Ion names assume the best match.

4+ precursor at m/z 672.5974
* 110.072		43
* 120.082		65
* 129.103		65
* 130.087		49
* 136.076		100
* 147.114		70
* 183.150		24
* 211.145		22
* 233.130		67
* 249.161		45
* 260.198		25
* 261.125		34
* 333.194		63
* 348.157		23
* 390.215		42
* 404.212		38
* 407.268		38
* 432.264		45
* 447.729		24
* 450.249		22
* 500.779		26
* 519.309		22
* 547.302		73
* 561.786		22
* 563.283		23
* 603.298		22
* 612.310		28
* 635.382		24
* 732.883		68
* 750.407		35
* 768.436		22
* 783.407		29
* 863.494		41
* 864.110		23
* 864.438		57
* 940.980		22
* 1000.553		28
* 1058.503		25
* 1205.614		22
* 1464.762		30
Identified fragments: 110.07 H immonium, 120.08 F immonium, 129.10 y1-H2O, 130.09 y1-NH3, 136.08 Y immonium, 147.11 y1, 233.13 int(PY-CO), 260.20 y2, 261.13 int(PY), 348.16 int(PYS), 404.21 b7++, 407.27 y3, 447.73 b8++, 450.25 int(PKSH), 500.78 y8++, 519.31 a5, 547.30 b5, 561.79 b10++, 563.28 b15+++, 612.31 b11++, 635.38 y5, 732.88 y12++, 750.41 y6, 783.41 y13++, 863.49 y7, 864.11 y22+++, 864.44 y22+++ isotope, 940.98 y16++, 1000.55 y8, 1464.76 y12
Ranking: {"PPKSHPYSVETPYGFHLDLDFLK": "almost certain"}
Modifications: none
Elemental formula: C128H183N29O35
Theoretical neutral mass: 2686.3431 Da
Precursor error: +6.5 ppm
Explained intensity: 79%
Organism: Homo sapiens

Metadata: Sample: Homo sapiens. Ions fragmented via HCD.